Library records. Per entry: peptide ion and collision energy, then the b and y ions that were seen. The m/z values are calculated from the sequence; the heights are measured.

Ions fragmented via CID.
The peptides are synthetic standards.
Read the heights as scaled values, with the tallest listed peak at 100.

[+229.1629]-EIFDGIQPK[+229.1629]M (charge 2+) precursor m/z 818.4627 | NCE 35
359.21:16 b1+
472.30:13 b2+
507.32:5 y2+
604.37:67 y3+
619.37:10 b3+
732.43:10 y4+
734.39:100 b4+
743.94:28 b9++
791.41:13 b5+
845.51:3 y5+
902.53:84 y6+
904.50:25 b6+
1017.56:13 y7+
1032.56:41 b7+
1164.63:20 y8+
1277.71:8 y9+

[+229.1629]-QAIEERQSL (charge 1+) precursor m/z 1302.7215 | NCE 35
429.27:20 b2+
503.29:35 y4+
542.35:29 b3+
632.34:100 y5+
671.39:35 b4+
761.38:7 y6+
800.44:51 b5+
874.46:7 y7+
945.50:25 y8+
956.54:68 b6+
1084.59:19 b7+
1171.63:19 b8+

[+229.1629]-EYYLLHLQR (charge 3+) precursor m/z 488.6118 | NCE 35
175.12:19 y1+
277.16:53 y4++
303.18:16 y2+
333.71:12 y5++
359.21:8 b1+
390.25:6 y6++
416.26:71 y3+
471.78:29 y7++
522.28:16 b2+
524.79:33 b6++
553.32:100 y4+
581.33:11 b7++
645.36:14 b8++
666.40:33 y5+
685.34:43 b3+
779.49:5 y6+
798.42:55 b4+
911.51:43 b5+

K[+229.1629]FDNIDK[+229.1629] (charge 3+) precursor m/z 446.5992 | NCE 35
246.15:8 y2++
302.70:7 y3++
359.72:5 y4++
367.71:10 b4++
376.28:22 y1+
417.23:4 y5++
424.25:96 b5++
481.76:9 b6++
490.77:7 y6++
491.30:100 y2+
505.33:4 b2+
604.39:4 y3+
620.36:4 b3+
718.43:1 y4+
734.40:9 b4+

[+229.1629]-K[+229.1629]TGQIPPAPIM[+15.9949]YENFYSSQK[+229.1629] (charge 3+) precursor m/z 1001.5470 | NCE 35
376.28:15 y1+
437.28:17 b4++
493.82:38 b5++
494.77:5 y6++
504.33:8 y2+
542.35:12 b6++
587.43:9 b1+
590.88:3 b7++
591.37:14 y3+
616.31:2 y8++
626.39:38 b8++
674.92:3 b9++
678.40:30 y4+
688.48:3 b2+
697.84:2 y9++
731.46:15 b10++
745.50:3 b3+
771.36:3 y10++
804.98:18 b11++
827.90:8 y11++
841.46:41 y5+
873.56:33 b4+
876.43:30 y12++
886.51:12 b12++
911.95:8 y13++
951.03:21 b13++
960.47:21 y14++
986.64:100 b5+
988.53:18 y6+
1008.06:3 b14++
1009.00:17 y15++
1065.54:6 y16++
1081.59:14 b15++
1083.69:5 b6+
1102.57:24 y7+
1129.57:2 y17++
1158.08:2 y18++
1163.12:18 b16++
1180.75:2 b7+
1206.64:9 b17++
1208.61:5 y19++
1231.62:14 y8+
1250.15:3 b18++
1251.78:42 b8+
1314.18:5 b19++
1394.68:17 y9+
1461.92:5 b10+
1541.71:5 y10+
1608.95:2 b11+
1654.80:2 y11+
1751.85:12 y12+
1772.02:2 b12+
1919.94:3 y14+

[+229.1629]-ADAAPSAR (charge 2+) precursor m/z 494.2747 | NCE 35
175.12:18 y1+
246.16:2 y2+
251.14:3 y5++
301.21:10 b1+
333.19:1 y3+
344.17:4 y7++
416.23:100 b2+
430.24:13 y4+
487.27:12 b3+
501.28:4 y5+
558.31:58 b4+
572.32:94 y6+
655.36:2 b5+
687.34:18 y7+
742.39:16 b6+
813.43:21 b7+

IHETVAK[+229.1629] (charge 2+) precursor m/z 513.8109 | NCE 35
251.15:47 b2+
324.22:2 y4++
376.28:34 y1+
380.19:31 b3+
447.31:100 y2+
457.27:40 y6++
481.24:45 b4+
546.38:21 y3+
580.31:54 b5+
647.43:48 y4+
651.35:16 b6+
776.47:92 y5+

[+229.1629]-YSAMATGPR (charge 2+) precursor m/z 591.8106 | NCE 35
175.12:5 y1+
251.14:1 y5++
272.17:5 y2+
329.19:8 y3+
352.18:1 y7++
393.23:34 b1+
395.70:9 y8++
430.24:9 y4+
480.27:17 b2+
501.28:12 y5+
551.30:31 b3+
632.32:15 y6+
682.34:56 b4+
703.36:26 y7+
753.38:66 b5+
790.39:100 y8+
854.43:56 b6+
911.45:47 b7+
1008.50:11 b8+

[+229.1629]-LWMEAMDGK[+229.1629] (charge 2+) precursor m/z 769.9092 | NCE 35
343.25:26 b1+
376.28:7 y1+
433.30:100 y2+
505.75:1 y7++
529.33:27 b2+
548.32:12 y3+
598.79:2 y8++
660.37:20 b3+
679.36:17 y4+
750.40:29 y5+
789.42:31 b4+
860.45:20 b5+
879.44:20 y6+
991.49:12 b6+
1010.48:31 y7+
1106.52:90 b7+
1163.54:3 b8+
1196.56:39 y8+